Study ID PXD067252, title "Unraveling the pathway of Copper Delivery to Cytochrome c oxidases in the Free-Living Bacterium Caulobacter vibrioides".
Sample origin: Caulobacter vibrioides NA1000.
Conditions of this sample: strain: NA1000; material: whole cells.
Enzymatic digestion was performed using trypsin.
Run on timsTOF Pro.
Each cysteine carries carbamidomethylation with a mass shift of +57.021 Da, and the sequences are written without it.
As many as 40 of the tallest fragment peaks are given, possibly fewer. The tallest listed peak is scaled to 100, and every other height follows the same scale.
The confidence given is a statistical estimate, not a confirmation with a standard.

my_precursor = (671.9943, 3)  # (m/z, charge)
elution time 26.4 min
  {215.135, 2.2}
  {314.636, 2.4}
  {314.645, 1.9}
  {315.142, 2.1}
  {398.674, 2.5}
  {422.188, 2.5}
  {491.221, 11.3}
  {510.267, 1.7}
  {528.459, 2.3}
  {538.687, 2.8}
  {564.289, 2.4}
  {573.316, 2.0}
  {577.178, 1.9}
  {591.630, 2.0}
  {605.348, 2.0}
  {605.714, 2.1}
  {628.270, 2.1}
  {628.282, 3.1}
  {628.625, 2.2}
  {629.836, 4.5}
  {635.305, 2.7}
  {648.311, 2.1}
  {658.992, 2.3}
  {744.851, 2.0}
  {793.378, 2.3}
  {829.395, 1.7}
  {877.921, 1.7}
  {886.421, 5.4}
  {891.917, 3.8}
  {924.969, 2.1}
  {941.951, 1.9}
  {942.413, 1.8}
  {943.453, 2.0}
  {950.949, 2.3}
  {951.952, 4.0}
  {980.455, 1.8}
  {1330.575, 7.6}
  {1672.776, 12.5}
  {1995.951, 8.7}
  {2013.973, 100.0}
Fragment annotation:
491.221  y5
628.282  y6 +H
314.645  y6++
422.188  y8++ +SQ
1330.575  y13
793.378  y15++ +VR
1672.776  y16 +S
886.421  y17++ +V
950.949  y18++ +E
629.836  b12++
891.917  b17++
877.921  y17-NH3++
941.951  y18-H2O++
215.135  a2
2013.973  precursor
Top candidate: LEVSVRPGEGFSQHGSDGR
Confidence: almost certain, 99%
PTMs: none
Molecular formula: C84H132N28O30
Calculated mass: 2012.9664 Da
Error: -2.7 ppm
Share of listed intensity explained: 73%
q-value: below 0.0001
Protein match: Vacuolar membrane protease (CCNA_03445, A0A0H3CEY6)
Position in protein: 79-97
Order taken from the database: V5-R6, P7-F11, G15-D17, G18-R19